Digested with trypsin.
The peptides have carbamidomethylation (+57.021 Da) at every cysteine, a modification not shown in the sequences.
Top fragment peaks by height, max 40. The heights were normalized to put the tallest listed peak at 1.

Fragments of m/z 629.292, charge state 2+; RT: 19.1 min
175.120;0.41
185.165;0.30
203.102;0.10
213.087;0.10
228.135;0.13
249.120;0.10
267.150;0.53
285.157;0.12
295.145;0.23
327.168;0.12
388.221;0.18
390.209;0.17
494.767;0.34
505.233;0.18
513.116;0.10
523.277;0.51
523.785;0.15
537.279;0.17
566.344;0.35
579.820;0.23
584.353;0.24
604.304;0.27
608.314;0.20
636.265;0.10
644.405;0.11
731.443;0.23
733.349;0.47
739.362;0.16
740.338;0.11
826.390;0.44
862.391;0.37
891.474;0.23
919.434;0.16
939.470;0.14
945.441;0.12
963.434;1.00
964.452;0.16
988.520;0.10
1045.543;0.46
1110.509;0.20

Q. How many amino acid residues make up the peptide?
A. It has 10 residues.

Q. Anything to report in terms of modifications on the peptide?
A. None to report.

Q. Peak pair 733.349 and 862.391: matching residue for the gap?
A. A gap of 129.042 fits glutamate (E), residue mass 129.043.

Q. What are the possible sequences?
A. FFTEEVDSQR [99%]

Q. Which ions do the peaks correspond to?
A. y8 963.434 | a2 267.150 | y6 733.349 | y1 175.120 | y7 862.391 | y5 604.304 | b2 295.145 | y9 1110.509 | y4 505.233 | y3 390.209 | y8-H2O 945.441 | b5-H2O 636.265
Another precursor seems to contribute: VLGPCSDILKR/2 at m/z 629.35, with y5 644.405 | y6 731.443 | y7 891.474 | y8 988.520 | y9 1045.543